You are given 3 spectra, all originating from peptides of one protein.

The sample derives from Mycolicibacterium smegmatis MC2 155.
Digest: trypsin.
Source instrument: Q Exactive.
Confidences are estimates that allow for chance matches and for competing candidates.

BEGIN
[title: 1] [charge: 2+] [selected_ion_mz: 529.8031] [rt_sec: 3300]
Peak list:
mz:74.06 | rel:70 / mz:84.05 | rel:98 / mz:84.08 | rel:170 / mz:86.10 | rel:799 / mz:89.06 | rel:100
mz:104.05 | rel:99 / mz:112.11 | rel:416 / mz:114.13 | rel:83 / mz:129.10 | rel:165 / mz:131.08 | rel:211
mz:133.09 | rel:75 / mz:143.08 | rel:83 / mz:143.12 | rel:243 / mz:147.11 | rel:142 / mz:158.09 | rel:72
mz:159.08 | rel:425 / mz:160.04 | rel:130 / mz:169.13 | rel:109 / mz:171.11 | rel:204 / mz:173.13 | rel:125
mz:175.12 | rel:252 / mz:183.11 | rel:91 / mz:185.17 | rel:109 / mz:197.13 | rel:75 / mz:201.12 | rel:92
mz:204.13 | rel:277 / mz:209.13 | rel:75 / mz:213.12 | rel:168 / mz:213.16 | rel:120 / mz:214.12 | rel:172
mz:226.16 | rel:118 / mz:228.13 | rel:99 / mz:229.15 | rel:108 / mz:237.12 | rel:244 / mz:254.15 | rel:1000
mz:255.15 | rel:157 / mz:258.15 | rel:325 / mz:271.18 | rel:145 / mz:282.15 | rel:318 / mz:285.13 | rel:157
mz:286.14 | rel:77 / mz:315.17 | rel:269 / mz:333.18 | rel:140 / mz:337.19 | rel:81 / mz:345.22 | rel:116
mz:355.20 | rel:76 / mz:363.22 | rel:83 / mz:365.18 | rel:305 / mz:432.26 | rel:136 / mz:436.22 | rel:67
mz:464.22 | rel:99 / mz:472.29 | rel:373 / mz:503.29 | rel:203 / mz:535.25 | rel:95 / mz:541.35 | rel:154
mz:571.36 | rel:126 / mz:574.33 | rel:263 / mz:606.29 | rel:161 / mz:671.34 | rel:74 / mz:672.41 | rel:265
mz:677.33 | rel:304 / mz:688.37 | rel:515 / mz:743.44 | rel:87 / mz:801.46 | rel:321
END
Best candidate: SAVLNAASVAR (prob. 99%)
Explained peaks: 86.10: imm(L/I), 688.37: y7, 159.08: b2, 258.15: b3, 801.46: y8, 574.33: y6, 175.12: y1, 131.08: a2, 503.29: y5, 432.26: y4, 345.22: y3, 158.09: y1-NH3

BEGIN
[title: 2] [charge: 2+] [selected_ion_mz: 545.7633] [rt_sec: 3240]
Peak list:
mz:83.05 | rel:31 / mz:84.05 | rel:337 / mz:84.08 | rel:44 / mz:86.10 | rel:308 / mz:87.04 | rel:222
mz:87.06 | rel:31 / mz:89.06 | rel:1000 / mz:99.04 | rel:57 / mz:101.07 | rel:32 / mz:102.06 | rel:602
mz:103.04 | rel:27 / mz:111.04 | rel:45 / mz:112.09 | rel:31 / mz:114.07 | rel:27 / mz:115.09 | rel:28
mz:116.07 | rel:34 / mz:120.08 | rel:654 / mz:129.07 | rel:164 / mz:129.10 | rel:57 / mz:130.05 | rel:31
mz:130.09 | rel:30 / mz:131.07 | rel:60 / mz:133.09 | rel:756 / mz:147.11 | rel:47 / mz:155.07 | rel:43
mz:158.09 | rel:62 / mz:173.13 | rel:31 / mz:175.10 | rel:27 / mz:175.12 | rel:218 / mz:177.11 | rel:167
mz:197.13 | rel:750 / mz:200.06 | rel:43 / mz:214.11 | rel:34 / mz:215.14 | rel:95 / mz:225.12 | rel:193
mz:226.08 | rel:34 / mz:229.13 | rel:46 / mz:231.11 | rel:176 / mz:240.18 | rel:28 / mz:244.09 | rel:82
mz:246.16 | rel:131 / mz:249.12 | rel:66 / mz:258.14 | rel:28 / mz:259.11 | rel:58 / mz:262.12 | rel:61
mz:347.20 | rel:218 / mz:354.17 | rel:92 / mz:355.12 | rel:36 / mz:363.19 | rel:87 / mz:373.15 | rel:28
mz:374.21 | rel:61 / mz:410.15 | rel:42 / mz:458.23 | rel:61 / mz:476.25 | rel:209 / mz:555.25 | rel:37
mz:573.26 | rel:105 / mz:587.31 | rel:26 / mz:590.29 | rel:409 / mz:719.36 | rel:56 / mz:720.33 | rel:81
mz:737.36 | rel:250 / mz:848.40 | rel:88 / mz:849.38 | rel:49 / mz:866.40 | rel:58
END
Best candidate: (-17.03)-QIEFNETAR (prob. 99%)
Explained peaks: 197.13: a2, 120.08: imm(F), 102.06: imm(E), 590.29: y5, 84.05: a1, 86.10: imm(L/I), 737.36: y6, 347.20: y3, 175.12: y1, 476.25: y4, 225.12: b2, 246.16: y2, 573.26: y5-NH3, 354.17: b3, 848.40: y7-H2O, 244.09: NE internal, 720.33: y6-NH3, 158.09: y1-NH3, 262.12: FN internal, 458.23: y4-H2O, 866.40: y7, 849.38: y7-NH3, 229.13: y2-NH3, 226.08: NE-H2O internal, 101.07: imm(Q), 87.06: imm(N), 112.09: imm(R-NH3)

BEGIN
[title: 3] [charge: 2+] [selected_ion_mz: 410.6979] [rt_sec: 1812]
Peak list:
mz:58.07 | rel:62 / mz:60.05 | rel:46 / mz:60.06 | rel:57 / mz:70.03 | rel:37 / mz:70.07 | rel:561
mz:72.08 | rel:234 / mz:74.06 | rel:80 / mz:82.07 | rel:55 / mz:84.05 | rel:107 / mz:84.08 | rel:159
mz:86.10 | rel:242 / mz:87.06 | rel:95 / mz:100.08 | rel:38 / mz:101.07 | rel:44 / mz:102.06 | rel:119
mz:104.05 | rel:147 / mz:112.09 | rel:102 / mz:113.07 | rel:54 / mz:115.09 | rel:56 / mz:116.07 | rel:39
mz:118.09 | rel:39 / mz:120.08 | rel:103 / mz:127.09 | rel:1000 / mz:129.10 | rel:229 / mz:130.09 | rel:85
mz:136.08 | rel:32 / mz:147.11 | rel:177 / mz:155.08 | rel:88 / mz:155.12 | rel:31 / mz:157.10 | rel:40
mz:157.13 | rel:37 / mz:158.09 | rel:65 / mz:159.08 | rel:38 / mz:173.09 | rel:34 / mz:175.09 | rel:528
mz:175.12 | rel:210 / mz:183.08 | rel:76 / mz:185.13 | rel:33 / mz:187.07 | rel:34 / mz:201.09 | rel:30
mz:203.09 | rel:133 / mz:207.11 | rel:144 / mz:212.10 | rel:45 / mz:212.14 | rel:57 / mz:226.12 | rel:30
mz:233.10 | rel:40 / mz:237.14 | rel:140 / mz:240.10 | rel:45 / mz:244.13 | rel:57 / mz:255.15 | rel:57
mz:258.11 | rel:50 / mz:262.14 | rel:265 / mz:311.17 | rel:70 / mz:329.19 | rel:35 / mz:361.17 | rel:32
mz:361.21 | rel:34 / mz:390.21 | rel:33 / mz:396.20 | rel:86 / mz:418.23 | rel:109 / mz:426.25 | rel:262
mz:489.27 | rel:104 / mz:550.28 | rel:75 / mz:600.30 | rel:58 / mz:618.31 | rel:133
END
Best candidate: AMEAGVDK (prob. 99%)
Explained peaks: 175.09: a2, 262.14: y2, 72.08: imm(V), 129.10: y1-H2O, 147.11: y1, 84.08: imm(K-NH3), 104.05: imm(M), 203.09: b2, 618.31: y6, 102.06: imm(E), 418.23: y4, 84.05: imm(E-H2O), 489.27: y5, 130.09: y1-NH3, 600.30: y6-H2O, 244.13: y2-H2O, 258.11: EAG internal, 240.10: EAG-H2O internal, 361.21: y3

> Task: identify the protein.
Chaperonin GroEL 1 (groEL1, A0QSS4).

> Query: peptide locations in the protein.
QIEFNETAR (4-12), AMEAGVDK (14-21), SAVLNAASVAR (501-511).

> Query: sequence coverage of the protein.
28 of 540 residues covered (5%).